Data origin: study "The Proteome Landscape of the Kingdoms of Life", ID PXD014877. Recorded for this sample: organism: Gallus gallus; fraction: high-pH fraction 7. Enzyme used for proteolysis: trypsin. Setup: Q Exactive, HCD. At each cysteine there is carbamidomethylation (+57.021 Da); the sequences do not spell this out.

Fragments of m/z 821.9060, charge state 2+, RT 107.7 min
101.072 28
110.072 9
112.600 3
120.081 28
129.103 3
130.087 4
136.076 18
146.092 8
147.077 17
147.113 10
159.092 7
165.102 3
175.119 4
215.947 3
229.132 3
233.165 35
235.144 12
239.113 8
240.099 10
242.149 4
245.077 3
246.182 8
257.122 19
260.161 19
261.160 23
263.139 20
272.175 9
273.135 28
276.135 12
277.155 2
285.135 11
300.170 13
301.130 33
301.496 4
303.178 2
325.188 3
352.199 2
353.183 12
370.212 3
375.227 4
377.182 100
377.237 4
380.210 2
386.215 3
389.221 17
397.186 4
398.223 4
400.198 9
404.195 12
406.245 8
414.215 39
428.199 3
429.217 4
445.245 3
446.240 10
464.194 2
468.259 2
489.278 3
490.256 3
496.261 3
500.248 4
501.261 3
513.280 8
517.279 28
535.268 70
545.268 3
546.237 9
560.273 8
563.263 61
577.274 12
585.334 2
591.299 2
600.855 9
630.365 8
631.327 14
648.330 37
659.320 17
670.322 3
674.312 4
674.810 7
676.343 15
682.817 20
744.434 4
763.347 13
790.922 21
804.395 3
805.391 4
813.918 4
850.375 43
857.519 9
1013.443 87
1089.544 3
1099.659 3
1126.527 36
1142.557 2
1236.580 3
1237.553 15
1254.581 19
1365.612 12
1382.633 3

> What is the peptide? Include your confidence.
- LFQQIYSDGTDEVK (90%)

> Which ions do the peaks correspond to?
101.07: imm Q, 120.08: imm F, 129.10: y1-H2O+, 130.09: y1-NH3+, 136.08: imm Y, 147.11: y1+, 233.17: a2+, 246.18: y2+, 261.16: b2+, 370.21: QQI internal, 375.23: y3+, 389.22: b3+, 404.20: FQQ internal, 490.26: y4+, 500.25: b4-NH3+, 517.28: b4+, 591.30: y5+, 630.37: b5+, 648.33: y6+, 682.82: y12-H2O++, 763.35: y7+, 850.38: y8+, 1013.44: y9+, 1126.53: y10+, 1236.58: y11-H2O+, 1237.55: y11-NH3+, 1254.58: y11+, 1365.61: y12-NH3+, 1382.63: y12+

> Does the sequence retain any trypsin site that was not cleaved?
None.

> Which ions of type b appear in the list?
b2, b3, b4 and b5.

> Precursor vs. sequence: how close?
Compared with the calculated m/z (821.9016), the error amounts to +5.4 ppm.

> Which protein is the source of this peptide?
SGT1 homolog, MIS12 kinetochore complex assembly cochaperone (SUGT1, A0A8V0X843, Gallus gallus), residues 274 to 287; it is shared, with other genes numbering 1.